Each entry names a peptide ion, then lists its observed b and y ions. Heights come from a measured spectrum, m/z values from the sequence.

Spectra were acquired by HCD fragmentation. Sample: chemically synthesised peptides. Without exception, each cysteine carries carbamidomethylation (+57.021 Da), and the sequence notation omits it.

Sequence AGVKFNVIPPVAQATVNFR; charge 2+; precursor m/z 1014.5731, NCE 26
- 503.2976 (10) = b5
- 617.3406 (3) = b6
- 716.4090 (23) = b7
- 829.4930 (70) = b8
- 901.0096 (3) = y16++
- 1005.5476 (3) = y9
- 1102.6003 (3) = y10
- 1199.6531 (100) = y11
- 1312.7372 (17) = y12
- 1411.8057 (3) = y13

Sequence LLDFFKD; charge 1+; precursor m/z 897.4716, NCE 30
- 227.1754 (14) = b2
- 262.1397 (49) = y2
- 342.2024 (100) = b3
- 409.2082 (36) = y3
- 489.2708 (27) = b4
- 556.2766 (25) = y4
- 636.3392 (17) = b5
- 671.3035 (21) = y5
- 764.4341 (9) = b6

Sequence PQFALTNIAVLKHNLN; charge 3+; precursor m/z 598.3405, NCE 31
- 133.0608 (26) = y1
- 226.1186 (100) = b2
- 246.1448 (9) = y2
- 360.1878 (3) = y3
- 369.7165 (11) = y6++
- 373.1870 (22) = b3
- 419.2507 (11) = y7++
- 444.2242 (20) = b4
- 454.7693 (16) = y8++
- 497.2467 (30) = y4
- 511.3113 (6) = y9++
- 557.3082 (26) = b5
- 568.3328 (10) = y10++
- 618.8566 (15) = y11++
- 625.3416 (34) = y5
- 658.3559 (13) = b6
- 675.3986 (13) = y12++
- 710.9172 (17) = y13++
- 738.4257 (44) = y6
- 772.3988 (71) = b7
- 774.4383 (19) = b14++
- 784.4514 (66) = y14++
- 830.9803 (5) = b15++
- 837.4941 (53) = y7
- 848.4807 (15) = y15++
- 885.4828 (24) = b8
- 908.5312 (55) = y8
- 956.5200 (9) = b9
- 1021.6153 (8) = y9
- 1055.5884 (4) = b10
- 1135.6582 (4) = y10
- 1236.7059 (4) = y11